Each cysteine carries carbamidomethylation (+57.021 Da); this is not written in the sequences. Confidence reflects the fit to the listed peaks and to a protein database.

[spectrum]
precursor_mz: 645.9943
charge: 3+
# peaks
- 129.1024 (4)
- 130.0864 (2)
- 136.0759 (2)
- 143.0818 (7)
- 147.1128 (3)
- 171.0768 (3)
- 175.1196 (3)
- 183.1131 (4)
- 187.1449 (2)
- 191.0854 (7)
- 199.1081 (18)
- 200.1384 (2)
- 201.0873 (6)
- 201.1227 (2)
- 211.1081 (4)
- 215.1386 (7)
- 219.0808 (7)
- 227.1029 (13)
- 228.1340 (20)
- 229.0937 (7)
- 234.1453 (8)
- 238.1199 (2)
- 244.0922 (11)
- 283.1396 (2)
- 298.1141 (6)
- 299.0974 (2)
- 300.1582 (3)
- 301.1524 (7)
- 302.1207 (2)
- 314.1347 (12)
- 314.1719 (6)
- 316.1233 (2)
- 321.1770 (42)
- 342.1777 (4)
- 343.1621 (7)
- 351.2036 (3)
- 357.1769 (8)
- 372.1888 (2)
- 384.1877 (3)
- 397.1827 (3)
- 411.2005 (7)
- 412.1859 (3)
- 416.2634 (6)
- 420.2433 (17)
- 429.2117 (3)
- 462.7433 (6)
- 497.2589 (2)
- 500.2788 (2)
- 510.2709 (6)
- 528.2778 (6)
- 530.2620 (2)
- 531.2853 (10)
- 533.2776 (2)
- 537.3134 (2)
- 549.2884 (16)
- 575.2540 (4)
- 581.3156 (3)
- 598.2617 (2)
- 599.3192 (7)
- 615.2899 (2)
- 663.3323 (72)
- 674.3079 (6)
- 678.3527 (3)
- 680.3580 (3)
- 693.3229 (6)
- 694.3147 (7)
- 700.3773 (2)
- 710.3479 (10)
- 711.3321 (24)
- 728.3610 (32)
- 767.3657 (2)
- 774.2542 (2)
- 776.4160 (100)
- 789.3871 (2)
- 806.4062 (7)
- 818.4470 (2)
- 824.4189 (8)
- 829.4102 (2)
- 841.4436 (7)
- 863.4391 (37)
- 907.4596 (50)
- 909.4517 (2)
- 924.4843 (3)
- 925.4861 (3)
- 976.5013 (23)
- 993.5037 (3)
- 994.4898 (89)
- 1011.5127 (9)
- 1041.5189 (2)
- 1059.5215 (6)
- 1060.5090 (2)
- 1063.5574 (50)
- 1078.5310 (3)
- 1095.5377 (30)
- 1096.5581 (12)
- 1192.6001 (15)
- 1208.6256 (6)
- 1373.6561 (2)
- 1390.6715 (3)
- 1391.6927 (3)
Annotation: 776.4160 [y7], 994.4898 [y9], 663.3323 [y6], 907.4596 [y8], 321.1770 [y3], 728.3610 [b7], 1095.5377 [y10], 711.3321 [b7-NH3], 228.1340 [b2], 420.2433 [y4], 549.2884 [y5], 244.0922 [internal-NE], 710.3479 [b7-H2O], 531.2853 [y5-H2O], 1011.5127 [b10-H2O], 234.1453 [y2], 824.4189 [b8-NH3], 357.1769 [internal-LNE], 191.0854 [internal-SM-CO], 229.0937 [internal-NN], 599.3192 [b6], 841.4436 [b8], 301.1524 [internal-NSV], 215.1386 [internal-LT], 411.2005 [b4-H2O], 219.0808 [internal-SM], 343.1621 [internal-NEV], 510.2709 [b5-H2O], 298.1141 [internal-NNS-H2O], 1208.6256 [y11], 528.2778 [b5], 314.1719 [internal-AEL], 201.0873 [internal-AE], 342.1777 [b3], 211.1081 [b2-NH3], 129.1024 [y1-H2O], 147.1128 [y1], 429.2117 [b4], 300.1582 [internal-VAE], 925.4861 [b9-H2O iso1], 412.1859 [b4-NH3], 924.4843 [b9-H2O], 372.1888 [internal-NSVA], 789.3871 [y15-NH3^2+], 283.1396 [internal-NSV-H2O], 316.1233 [internal-NNS], 200.1384 [a2], 187.1449 [internal-LT-CO], 130.0864 [y1-NH3]
Leading candidate: LNNSVAELTSMLNEVSSK
Probability: 0.99
Chemical formula: C80H138N22O31S
Error: -0.4 ppm
Protein match: Thyroid receptor-interacting protein 11-like isoform X1 (LOC113505488, A0A7E5WV30)

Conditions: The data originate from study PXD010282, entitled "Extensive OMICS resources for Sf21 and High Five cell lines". Species in the dataset: Spodoptera frugiperda and Trichoplusia ni. Sample conditions: strain: High Five; material: cells; extract: tryptic peptides, high pH reversed-phase prefractionated; method: MaxQuant Andromeda peak list, HCD FTMS. Enzyme used for proteolysis: trypsin. Where isotope peaks gave a fragment's charge, it was converted to its singly charged m/z.